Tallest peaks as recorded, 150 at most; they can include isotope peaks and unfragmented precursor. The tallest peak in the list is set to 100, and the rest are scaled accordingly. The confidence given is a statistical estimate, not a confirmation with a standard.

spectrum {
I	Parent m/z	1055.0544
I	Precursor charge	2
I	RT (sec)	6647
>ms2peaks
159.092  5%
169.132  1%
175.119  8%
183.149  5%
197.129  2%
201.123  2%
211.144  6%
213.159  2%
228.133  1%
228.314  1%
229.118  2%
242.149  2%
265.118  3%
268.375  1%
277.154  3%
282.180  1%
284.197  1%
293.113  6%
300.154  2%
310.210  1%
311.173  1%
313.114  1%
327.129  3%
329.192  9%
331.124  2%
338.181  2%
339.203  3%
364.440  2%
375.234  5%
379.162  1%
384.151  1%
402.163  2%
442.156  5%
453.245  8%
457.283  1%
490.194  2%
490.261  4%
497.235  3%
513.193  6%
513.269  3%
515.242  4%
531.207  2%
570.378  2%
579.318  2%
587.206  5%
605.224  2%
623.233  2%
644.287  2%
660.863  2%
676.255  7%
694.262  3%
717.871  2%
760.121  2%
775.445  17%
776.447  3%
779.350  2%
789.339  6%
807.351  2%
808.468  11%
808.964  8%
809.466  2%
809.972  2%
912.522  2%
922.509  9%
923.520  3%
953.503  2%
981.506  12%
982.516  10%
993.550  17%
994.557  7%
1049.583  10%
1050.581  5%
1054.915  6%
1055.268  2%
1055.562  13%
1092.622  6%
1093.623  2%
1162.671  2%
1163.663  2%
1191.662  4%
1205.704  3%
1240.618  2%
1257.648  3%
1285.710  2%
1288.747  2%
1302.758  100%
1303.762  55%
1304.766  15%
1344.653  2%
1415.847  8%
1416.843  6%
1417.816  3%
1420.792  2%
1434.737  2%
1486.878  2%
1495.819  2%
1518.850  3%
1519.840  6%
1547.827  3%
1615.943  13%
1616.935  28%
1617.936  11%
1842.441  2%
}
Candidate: YEGGTDALPLVAFPVGALYR
Assignment confidence: confident
Modified residues: none
Calculated mass: 2108.0942 Da
Mass error: +0.0 ppm
Share of listed intensity explained: 55%
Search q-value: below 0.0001
Protein match: Transcriptional regulator, LysR family (MXAN_1726, Q1DBJ6)
Precursor neutral mass: 2108.094 Da
Order taken from the database: Y1-E2, G3-D6, P14-V15, G16-L18
Marked peaks: 169.132 (internal PV-CO), 175.119 (y1), 183.149 (internal LP-CO), 197.129 (internal PV), 211.144 (internal LP), 213.159 (internal LV), 228.133 (internal VGA), 242.149 (internal GAL), 265.118 (a2), 277.154 (internal LY), 282.180 (internal ALP), 284.197 (internal LVA), 293.113 (b2), 300.154 (internal DAL), 310.210 (internal PLV), 331.124 (internal GGTD), 338.181 (y2), 490.194 (b5-H2O), 579.318 (y5), 605.224 (b6-H2O), 623.233 (b6), 676.255 (b7-H2O), 694.262 (b7), 775.445 (y7), 776.447 (y7+i), 789.339 (b8-H2O), 807.351 (b8), 922.509 (y8), 923.520 (y8+i), 993.550 (y9), 994.557 (y9+i), 1092.622 (y10), 1093.623 (y10+i), 1205.704 (y11), 1302.758 (y12), 1303.762 (y12+i), 1304.766 (y12+2i), 1415.847 (y13), 1416.843 (y13+i), 1486.878 (y14)

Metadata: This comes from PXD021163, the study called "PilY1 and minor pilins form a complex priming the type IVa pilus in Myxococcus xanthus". The sample under study is from Myxococcus xanthus DK 1622. Sample conditions: strain: DK1622 derivative. Digestion: trypsin. Spectra were acquired on Q Exactive.